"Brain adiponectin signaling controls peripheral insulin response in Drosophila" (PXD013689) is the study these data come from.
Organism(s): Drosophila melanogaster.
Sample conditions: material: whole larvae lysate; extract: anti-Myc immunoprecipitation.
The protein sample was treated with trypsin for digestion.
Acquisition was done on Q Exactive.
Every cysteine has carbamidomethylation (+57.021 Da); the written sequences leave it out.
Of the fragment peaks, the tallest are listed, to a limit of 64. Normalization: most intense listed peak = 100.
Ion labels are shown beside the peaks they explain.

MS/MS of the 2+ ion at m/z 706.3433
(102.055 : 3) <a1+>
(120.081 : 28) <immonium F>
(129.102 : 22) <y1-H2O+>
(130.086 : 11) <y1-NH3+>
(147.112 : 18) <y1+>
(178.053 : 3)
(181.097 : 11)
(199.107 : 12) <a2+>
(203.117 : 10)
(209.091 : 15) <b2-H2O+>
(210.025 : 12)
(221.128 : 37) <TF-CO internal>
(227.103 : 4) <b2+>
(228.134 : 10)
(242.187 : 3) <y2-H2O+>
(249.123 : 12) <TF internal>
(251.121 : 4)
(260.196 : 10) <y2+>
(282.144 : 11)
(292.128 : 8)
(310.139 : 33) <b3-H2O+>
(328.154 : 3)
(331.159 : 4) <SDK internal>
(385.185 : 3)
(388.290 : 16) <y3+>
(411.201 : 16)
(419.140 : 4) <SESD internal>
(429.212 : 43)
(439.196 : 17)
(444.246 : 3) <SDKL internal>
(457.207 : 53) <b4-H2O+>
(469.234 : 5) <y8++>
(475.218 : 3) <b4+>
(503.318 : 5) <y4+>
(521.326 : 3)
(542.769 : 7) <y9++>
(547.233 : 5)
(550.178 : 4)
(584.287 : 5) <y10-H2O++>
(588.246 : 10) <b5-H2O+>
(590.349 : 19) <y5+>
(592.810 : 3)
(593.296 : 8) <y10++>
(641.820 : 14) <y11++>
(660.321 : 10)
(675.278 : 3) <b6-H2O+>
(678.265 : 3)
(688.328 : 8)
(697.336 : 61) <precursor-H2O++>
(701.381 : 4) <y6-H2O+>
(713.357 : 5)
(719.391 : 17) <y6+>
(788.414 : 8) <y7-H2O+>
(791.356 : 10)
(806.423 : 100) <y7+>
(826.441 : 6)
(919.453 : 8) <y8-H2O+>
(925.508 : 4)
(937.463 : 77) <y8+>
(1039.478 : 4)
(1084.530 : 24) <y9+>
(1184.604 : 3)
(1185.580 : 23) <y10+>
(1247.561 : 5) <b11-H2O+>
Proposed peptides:
#1 EPTFMSESDKLK: very high
PTMs: none | Source protein: Protein smoothened (smo, P91682) | Residues: 1018-1029 | Residues the ladder does not order: none